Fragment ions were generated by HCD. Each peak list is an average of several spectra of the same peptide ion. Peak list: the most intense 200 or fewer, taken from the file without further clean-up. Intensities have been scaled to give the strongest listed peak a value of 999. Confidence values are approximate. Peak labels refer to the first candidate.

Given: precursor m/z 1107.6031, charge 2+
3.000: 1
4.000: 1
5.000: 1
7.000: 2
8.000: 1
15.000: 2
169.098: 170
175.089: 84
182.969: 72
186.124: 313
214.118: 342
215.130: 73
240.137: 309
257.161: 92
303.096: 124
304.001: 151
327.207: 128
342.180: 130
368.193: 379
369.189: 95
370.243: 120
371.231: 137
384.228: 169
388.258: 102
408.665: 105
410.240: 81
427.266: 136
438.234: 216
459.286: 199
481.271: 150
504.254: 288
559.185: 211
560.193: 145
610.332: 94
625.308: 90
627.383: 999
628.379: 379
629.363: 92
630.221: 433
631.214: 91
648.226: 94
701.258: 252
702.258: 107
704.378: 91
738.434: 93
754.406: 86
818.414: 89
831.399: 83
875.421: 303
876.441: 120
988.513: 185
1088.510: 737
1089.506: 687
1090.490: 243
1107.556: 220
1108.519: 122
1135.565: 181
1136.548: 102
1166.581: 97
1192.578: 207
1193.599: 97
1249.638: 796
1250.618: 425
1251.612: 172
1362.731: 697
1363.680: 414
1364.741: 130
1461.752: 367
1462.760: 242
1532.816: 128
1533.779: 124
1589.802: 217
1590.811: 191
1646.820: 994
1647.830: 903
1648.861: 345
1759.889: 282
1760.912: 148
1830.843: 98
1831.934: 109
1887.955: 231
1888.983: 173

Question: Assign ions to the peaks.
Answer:
ion	m/z
y6	504.254
y8 +TV	704.378
y9 +N	818.414
y10 +G	875.421
y11 +L	988.513
y12 +F	1135.565
y13 +G	1192.578
y14 +G	1249.638
y14^2	625.308
y15 +L	1362.731
y16 +V	1461.752
y17 +A	1532.816
y18 +G	1589.802
y19 +G	1646.820
y20 +I	1759.889
y22 +GA	1887.955
b2 +NV	214.118
b3 +I	327.207
b4 +G	384.228
b5-NH3	438.234
a2	186.124
y13 iso1	1193.599
y16 iso1	1462.760
y18 iso1	1590.811
y19 iso1	1647.830
y19 iso2	1648.861
y20 iso1	1760.912
y22 iso1	1888.983

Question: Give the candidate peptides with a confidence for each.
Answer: NVIGAIGGAVLGGFLGNTVGGGTGR
Match confidence: firm
Not ruled out: none

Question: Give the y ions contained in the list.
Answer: y6, y8, y9, y10, y11, y12, y13, y14, y15, y16, y17, y18, y19, y20 and y22.

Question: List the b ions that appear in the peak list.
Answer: b2, b3 and b4.